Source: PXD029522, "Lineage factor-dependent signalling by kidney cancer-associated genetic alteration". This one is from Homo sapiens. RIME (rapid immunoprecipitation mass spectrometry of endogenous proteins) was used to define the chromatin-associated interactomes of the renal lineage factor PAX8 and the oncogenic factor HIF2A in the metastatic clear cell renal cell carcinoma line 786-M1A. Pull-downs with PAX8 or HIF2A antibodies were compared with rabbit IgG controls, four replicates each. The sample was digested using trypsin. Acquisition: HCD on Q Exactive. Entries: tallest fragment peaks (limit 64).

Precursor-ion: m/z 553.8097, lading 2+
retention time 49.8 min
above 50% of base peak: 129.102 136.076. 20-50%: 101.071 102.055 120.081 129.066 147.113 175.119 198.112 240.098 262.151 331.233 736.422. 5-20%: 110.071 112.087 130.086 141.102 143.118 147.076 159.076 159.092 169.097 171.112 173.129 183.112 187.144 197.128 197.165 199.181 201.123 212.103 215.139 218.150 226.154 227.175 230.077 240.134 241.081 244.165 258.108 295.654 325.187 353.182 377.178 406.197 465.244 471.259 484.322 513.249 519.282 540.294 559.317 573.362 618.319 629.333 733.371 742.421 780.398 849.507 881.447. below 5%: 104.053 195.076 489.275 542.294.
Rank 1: QELYLELAK, 0.70
Observed mass: 1105.605 Da
Peak assignments: {"a1": 101.071, "immonium E": 102.055, "y1-H2O": 129.102, "y1-NH3": 130.086, "immonium Y": 136.076, "y1": 147.113, "y2-NH3": 201.123, "y2": 218.150, "b2-H2O": 240.098, "b2-NH3": 241.081, "b2": 258.108, "y3": 331.233, "b3-H2O": 353.182, "int ELY": 406.197, "int ELYL": 519.282, "y5": 573.362, "b5-H2O": 629.333, "y6": 736.422, "y7": 849.507}